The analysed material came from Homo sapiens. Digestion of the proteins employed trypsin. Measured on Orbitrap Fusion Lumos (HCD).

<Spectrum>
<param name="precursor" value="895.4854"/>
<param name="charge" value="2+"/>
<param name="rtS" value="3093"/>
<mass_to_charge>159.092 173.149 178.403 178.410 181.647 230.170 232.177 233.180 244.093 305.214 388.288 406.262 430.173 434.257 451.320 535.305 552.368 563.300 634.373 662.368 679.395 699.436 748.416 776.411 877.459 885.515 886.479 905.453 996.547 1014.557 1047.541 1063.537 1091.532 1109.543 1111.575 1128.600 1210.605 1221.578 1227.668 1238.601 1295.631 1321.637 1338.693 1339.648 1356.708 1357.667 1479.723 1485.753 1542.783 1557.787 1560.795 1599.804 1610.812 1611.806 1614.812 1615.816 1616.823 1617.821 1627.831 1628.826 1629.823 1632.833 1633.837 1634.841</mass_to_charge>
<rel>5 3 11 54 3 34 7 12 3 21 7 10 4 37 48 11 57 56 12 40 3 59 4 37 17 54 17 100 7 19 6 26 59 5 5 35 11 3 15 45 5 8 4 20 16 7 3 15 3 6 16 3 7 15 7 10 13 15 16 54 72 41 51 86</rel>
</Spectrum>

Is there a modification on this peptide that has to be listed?
Yes. The peptide carries the following: a TMTpro tag on the N-terminus and a TMTpro tag on K9.

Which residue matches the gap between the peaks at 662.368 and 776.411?
It works out to 114.043, which fits asparagine (N) (residue mass 114.043).

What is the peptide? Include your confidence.
(tmtpro)-EEVNEWFTK(tmtpro) (confident)

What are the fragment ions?
y1+ +K(tmtpro) (451.320); y2+ +T (552.368); y3+ +F (699.436); y4+ +W (885.515); y5+ +E (1014.557); y6+ +N (1128.600); y7+ +V (1227.668); y8+ +E (1356.708); b1+ +(tmtpro)-E (434.257); b2+ +E (563.300); b3+ +V (662.368); b4+ +N (776.411); b5+ +E (905.453); b6+ +W (1091.532); b7+ +F (1238.601); b8+ +T (1339.648); y5-H2O+ (996.547); y6-NH3+ (1111.575); y8-H2O+ (1338.693); b7-NH3+ (1221.578); b8-H2O+ (1321.637); a1+ (406.262); a2+ (535.305); a3+ (634.373); a4+ (748.416); a5+ (877.459); a6+ (1063.537); a7+ (1210.605); p-H2O++ (886.479); NE internal (244.093); NEW internal (430.173); immonium W (159.092); intact tag (305.214)

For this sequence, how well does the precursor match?
The theoretical value, m/z 895.4844, yields a relative error of +1.1 ppm.

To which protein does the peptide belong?
mRNA turnover protein 4 homolog (MRTO4, Q9UKD2), residues 110 to 118.

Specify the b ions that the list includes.
b1, b2, b3, b4, b5, b6, b7 and b8.